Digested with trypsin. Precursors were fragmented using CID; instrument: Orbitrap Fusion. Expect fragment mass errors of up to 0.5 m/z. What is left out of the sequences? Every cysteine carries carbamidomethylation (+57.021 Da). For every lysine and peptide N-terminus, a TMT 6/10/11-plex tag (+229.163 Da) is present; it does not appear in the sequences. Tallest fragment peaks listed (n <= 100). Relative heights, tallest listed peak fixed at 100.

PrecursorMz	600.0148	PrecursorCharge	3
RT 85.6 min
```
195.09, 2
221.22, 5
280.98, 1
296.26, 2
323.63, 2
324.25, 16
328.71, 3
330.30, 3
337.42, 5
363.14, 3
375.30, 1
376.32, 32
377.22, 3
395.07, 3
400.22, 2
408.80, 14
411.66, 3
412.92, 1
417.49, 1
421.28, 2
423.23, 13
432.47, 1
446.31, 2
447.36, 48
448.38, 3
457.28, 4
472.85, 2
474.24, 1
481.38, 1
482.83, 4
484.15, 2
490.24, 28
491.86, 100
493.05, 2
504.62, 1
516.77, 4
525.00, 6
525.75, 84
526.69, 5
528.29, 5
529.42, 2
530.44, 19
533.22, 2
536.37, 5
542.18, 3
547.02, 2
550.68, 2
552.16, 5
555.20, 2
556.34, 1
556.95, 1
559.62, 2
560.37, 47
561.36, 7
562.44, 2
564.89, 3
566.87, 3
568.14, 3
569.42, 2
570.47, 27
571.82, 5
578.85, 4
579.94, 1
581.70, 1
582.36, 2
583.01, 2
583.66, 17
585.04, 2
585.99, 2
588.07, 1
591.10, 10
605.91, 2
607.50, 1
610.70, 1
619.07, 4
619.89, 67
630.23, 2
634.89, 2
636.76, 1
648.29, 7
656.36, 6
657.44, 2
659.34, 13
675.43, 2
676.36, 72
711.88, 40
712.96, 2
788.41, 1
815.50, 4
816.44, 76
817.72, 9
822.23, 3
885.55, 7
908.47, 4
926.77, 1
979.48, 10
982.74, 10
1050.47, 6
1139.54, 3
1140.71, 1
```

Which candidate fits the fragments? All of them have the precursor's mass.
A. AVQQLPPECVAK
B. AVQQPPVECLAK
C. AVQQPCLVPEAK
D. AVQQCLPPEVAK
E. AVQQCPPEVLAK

E fits best. Matched b and y ions stand at 6 for A, 8 for B, 8 for C, 10 for D and 17 for E.

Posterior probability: 0.99
Explained peaks: 330.30 is y4++, 376.32 is y1, 377.22 is y1 M+1, 408.80 is b5++, 447.36 is y2, 457.28 is b6++, 491.86 is y7++, 528.29 is b3, 529.42 is b3 M+1, 560.37 is y3, 570.47 is b8++, 571.82 is y8++, 619.89 is b9++, 656.36 is b4, 657.44 is b4 M+1, 659.34 is y4, 676.36 is b10++, 711.88 is b11++, 816.44 is b5, 885.55 is y6, 982.74 is y7, 1139.54 is b8, 1140.71 is b8 M+1